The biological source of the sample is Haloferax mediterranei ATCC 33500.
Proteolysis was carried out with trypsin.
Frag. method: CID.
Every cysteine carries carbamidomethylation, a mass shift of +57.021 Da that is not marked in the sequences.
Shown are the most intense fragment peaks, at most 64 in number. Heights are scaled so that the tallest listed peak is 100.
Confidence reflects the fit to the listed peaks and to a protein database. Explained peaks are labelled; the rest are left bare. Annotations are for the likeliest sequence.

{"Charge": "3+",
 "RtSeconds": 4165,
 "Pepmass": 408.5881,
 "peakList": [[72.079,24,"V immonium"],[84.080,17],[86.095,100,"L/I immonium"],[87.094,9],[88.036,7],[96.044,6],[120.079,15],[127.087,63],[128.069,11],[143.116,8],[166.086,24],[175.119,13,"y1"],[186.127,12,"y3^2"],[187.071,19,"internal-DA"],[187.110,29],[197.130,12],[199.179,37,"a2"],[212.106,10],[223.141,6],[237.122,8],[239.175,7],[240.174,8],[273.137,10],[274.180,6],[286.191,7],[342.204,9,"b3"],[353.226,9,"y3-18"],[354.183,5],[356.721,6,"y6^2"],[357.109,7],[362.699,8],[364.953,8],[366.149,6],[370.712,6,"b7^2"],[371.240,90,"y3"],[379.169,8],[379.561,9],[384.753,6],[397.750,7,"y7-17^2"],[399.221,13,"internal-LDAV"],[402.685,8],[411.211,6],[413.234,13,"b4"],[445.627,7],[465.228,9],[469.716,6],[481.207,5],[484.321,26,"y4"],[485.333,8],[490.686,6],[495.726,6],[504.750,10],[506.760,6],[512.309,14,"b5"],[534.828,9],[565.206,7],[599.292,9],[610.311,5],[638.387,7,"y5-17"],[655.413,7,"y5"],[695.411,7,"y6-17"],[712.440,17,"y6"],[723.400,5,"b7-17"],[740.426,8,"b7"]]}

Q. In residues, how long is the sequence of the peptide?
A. Residue count: 11.

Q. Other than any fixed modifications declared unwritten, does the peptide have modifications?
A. Yes, namely carbamylation on K7.

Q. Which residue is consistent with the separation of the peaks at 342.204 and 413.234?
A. Spacing 71.030 -> alanine (A), residue mass 71.037.

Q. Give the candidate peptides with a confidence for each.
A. LLDAVGK[+43.0058]LPVR
Match confidence: 90%

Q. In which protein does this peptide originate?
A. Cell division protein FtsZ (ftsZ, Q9V2S6), residues 205 to 215.

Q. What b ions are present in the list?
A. b3, b4, b5 and b7.

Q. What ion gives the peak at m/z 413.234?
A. The signal at m/z 413.234 corresponds to b4, namely the first 4 residues (LLDA), charge 1+.

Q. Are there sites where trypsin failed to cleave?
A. No site was missed.